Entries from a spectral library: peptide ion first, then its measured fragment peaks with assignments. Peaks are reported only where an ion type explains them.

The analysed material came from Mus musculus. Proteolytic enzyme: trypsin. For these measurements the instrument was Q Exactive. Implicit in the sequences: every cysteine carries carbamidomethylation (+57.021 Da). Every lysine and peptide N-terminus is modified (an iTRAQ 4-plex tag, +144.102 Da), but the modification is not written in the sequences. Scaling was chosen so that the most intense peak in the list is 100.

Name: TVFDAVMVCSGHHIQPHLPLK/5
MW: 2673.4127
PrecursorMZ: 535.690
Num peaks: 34
104.053 11 imm M
110.071 19 imm H
120.081 13 imm F
133.043 6 imm C(cam)
145.108 10 whole tag
203.121 29 internal-VM-CO
207.124 26 internal-PH-CO
218.162 4 a1
223.155 6 internal-HI-CO
231.116 7 internal-VM
235.119 16 internal-PH
246.156 11 b1
251.150 5 internal-HI
251.179 8 y3++
291.215 49 y1
317.230 3 a2
345.225 18 b2
348.202 3 internal-PHL
379.209 3 internal-HIQ
404.298 19 y2
424.777 4 y6++
442.151 4 internal-CSGH
464.299 5 a3
492.294 13 b3
501.352 100 y3
556.633 4 y13+++
607.321 83 b4
613.877 4 y9++
614.434 16 y4
678.358 56 b5
751.491 4 y5
777.428 13 b6
834.450 5 y13++
848.548 12 y6
Certainty: 0.99

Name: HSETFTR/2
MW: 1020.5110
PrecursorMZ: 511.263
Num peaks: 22
110.071 21 imm H
112.087 5 imm R-NH3
120.081 8 imm F
145.108 55 whole tag
158.092 11 y1-NH3
175.119 57 y1
254.174 4 a1
259.140 14 y2-NH3
276.166 8 y2
282.168 8 b1
300.118 5 internal-SET-H2O
318.128 6 internal-SET
406.207 6 y3-NH3
423.235 5 y3
498.243 7 b3
524.282 30 y4
581.281 12 b4-H2O
599.292 6 b4
653.327 14 y5
722.348 6 y6-H2O
723.337 4 y6-NH3
740.358 100 y6
Certainty: 0.99